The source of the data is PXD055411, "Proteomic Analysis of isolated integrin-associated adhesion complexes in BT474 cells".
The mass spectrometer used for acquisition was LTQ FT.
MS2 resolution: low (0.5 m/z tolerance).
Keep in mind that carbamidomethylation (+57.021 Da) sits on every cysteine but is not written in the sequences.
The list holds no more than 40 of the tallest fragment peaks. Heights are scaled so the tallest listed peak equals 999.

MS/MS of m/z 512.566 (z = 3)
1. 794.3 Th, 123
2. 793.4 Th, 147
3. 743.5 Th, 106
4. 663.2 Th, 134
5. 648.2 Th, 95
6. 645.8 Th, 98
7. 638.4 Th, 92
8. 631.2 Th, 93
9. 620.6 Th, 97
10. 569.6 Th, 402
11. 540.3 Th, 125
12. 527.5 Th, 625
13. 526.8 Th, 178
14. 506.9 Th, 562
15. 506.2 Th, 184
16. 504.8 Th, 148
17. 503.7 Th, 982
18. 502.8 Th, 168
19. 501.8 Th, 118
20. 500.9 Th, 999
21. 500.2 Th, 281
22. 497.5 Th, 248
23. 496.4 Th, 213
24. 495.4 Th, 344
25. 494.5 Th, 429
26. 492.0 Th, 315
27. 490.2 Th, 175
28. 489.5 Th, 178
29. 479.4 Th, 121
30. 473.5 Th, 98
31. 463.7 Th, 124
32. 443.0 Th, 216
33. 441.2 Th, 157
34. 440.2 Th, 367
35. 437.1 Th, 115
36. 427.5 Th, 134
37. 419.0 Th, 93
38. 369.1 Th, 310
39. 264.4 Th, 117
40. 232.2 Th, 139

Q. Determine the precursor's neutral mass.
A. 1534.676 Da, obtained as 3 × (m/z − 1.00728).

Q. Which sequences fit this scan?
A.
#1 (-17.03)-QVSTHEQSESAHGR - 99%

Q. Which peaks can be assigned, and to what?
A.
ion	m/z
y2	232.2
y3	369.1
y4	440.2
y5	527.5
y5++	264.4
y7	743.5
y9++	500.9
y10++	569.6
y12++	663.2
b7	793.4
p-H2O+++	506.9

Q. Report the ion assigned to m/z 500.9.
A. mz=500.9; ion=y9++; description=the last 9 residues (EQSESAHGR), charge 2+

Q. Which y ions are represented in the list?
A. y2, y3, y4, y5, y7, y9, y10 and y12.

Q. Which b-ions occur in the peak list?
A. b7.